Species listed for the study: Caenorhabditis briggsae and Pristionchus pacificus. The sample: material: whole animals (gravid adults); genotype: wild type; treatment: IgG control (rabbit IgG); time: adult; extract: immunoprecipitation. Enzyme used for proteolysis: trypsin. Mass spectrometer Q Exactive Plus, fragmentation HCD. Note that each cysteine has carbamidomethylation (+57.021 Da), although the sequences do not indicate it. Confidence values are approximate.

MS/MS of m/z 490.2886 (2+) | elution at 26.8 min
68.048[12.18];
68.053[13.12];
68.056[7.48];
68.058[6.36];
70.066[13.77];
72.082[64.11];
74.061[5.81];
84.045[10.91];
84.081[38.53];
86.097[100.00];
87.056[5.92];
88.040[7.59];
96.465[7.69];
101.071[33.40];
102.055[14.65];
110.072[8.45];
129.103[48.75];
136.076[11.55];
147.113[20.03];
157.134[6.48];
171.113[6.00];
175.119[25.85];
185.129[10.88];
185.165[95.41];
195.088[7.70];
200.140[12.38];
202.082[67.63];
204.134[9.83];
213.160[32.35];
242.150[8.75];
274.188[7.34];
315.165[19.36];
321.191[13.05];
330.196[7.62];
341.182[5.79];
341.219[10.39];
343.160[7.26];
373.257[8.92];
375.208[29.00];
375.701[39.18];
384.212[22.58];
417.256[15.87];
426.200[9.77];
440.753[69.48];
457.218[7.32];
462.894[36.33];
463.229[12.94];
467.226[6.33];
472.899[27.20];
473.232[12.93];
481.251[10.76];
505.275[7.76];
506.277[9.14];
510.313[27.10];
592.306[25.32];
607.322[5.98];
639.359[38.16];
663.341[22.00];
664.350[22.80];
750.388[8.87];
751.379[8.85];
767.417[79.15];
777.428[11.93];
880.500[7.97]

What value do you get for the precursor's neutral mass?
978.563 Da, found by subtracting 1.00728 from the m/z and multiplying the difference by 2.

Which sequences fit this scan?
VLQEHVVR
Reliability: confident

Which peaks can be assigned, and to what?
{"175.12": "y1 +R", "274.19": "y2 +V", "373.26": "y3 +V", "510.31": "y4 +H", "639.36": "y5 +E", "767.42": "y6 +Q", "384.21": "y6^2", "880.50": "y7 +L", "440.75": "y7^2", "213.16": "b2 +VL", "341.22": "b3 +Q", "607.32": "b5 +EH", "750.39": "y6-NH3", "375.21": "y6-H2O^2", "375.70": "y6-NH3^2", "185.17": "a2", "242.15": "internal-LQ", "72.08": "Imm-V", "84.05": "Imm-E-H2O", "86.10": "Imm-L/I", "101.07": "Imm-Q", "102.06": "Imm-E", "110.07": "Imm-H"}

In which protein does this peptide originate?
Cytochrome P450 (WBGene00096193, A0A2A6CME8, Pristionchus pacificus), residues 83 to 90.

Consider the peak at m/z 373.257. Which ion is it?
m/z 373.257 is y3: the last 3 residues (VVR), charge 1+.

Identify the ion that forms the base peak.
At m/z 86.097 the ion is Imm-L/I, which denotes the immonium ion of leucine or isoleucine.